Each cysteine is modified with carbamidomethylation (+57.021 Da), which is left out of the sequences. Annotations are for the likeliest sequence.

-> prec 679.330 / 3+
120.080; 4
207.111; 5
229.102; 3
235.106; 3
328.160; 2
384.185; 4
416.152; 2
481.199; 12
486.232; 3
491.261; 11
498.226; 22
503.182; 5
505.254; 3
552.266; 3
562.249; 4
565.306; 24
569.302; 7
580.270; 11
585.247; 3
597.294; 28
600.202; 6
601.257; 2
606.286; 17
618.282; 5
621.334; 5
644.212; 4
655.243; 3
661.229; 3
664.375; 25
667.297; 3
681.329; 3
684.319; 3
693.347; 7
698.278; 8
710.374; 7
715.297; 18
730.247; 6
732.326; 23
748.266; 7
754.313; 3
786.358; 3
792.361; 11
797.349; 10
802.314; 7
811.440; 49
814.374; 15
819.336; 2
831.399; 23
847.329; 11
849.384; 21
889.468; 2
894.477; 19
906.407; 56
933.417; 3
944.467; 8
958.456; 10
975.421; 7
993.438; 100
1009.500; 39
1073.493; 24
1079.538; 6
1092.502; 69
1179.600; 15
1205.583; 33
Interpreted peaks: 120.080 = immonium F, 207.111 = a2, 235.106 = b2, 328.160 = internal NNV, 384.185 = internal PTAN, 416.152 = internal WDN, 486.232 = b5-H2O, 491.261 = y4, 498.226 = internal PTANN, 597.294 = internal PTANNV, 601.257 = b6-NH3, 606.286 = y5, 618.282 = b6, 715.297 = b7-NH3, 732.326 = b7, 792.361 = y6, 814.374 = b8-NH3, 831.399 = b8, 849.384 = y7, 906.407 = y8, 944.467 = b9, 975.421 = y9-H2O, 993.438 = y9, 1092.502 = y10, 1205.583 = y11
Rank 1: FSPTANNVIVSGGWDNMVK
Match confidence: almost certain
Mods: none | Calculated monoisotopic mass: 2034.9833 Da | Intensity explained: 57% | Bonds covered: 11 of 18 | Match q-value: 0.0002 | From protein: Guanine nucleotide-binding protein subunit beta-like protein (PPAR00522_LOCUS1000, A0A7S0UK89) | Protein positions: 159-177 | Precursor neutral mass: 2034.968 Da
Likely also present: LGLDM(ox)FVYQVR/2 at m/z 678.85, with 565.306 = y4, 664.375 = y5, 811.440 = y6, 1073.493 = y8

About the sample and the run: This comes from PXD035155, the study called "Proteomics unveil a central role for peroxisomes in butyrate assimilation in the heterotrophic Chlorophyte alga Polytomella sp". The sample comes from Polytomella sp. SAG 198.80. Recorded for this sample: strain: SAG 198.80; material: cells; medium: HAP medium with acetate (1 gC/L); time: exponential growth phase. The digest was prepared with trypsin. Instrument = Q Exactive HF.